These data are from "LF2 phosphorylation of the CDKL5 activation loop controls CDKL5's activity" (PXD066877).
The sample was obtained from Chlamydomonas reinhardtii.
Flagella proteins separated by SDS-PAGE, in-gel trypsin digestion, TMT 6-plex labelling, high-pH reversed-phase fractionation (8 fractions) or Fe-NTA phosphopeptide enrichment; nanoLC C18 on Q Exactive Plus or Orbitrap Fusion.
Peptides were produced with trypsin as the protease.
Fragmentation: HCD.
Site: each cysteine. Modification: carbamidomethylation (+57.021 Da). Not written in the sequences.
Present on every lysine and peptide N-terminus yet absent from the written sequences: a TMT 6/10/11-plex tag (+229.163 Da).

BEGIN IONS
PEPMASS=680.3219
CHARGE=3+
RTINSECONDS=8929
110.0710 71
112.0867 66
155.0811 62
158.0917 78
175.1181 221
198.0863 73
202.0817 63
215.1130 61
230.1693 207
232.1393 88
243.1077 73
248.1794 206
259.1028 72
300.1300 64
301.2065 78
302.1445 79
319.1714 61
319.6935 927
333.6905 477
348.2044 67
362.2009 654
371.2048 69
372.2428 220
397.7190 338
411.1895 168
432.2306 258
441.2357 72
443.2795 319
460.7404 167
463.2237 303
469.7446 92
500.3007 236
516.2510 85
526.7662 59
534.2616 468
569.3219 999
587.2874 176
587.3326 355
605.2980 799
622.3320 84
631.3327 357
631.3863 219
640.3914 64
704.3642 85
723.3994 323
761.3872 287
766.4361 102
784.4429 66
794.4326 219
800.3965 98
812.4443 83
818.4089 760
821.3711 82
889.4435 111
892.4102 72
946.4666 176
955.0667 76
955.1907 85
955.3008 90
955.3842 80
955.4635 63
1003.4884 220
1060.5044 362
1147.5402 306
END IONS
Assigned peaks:
y1+ +R	175.1181
y2+ +G	232.1393
y3+ +S	319.1714
y5+ +GS	463.2237
y6+ +A	534.2616
y7+ +A	605.2980
y8+ +V	704.3642
y9+ +G	761.3872
y10+ +G	818.4089
y11+ +A	889.4435
y12+ +G	946.4666
y13+ +G	1003.4884
y14+ +G	1060.5044
y15+ +S	1147.5402
b1+ +A	301.2065
b2+ +A	372.2428
b3+ +A	443.2795
b4+ +G	500.3007
b7+ +S(+79.97)PG	821.3711
b8+ +A	892.4102
y1-NH3+	158.0917
y2-NH3+	215.1130
y3-NH3+	302.1445
y6-H2O+	516.2510
y7-H2O+	587.2874
y10-H2O+	800.3965
b5-H3PO4+	569.3219
b7-H3PO4+	723.3994
b8-H3PO4+	794.4326
int(PG)	155.0811
int(SGG)	202.0817
int(GGGA)	243.1077
int(SGGG)	259.1028
imm. R-NH3	112.0867
intact tag	230.1693
Top hit: AAAGS(+79.97)PGASGGGAGGVAAGSSGR
Match probability: 0.99
Next best: none in contention
Modifications: phosphorylation on S5 | Calculated monoisotopic mass: 2037.9432 Da | Mass error: +0.3 ppm | Bonds covered: 19 of 22 | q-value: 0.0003 | From protein: AAA+ ATPase domain-containing protein (CHLRE_06g265950v5, A0A2K3DN16) | Location: 5294-5316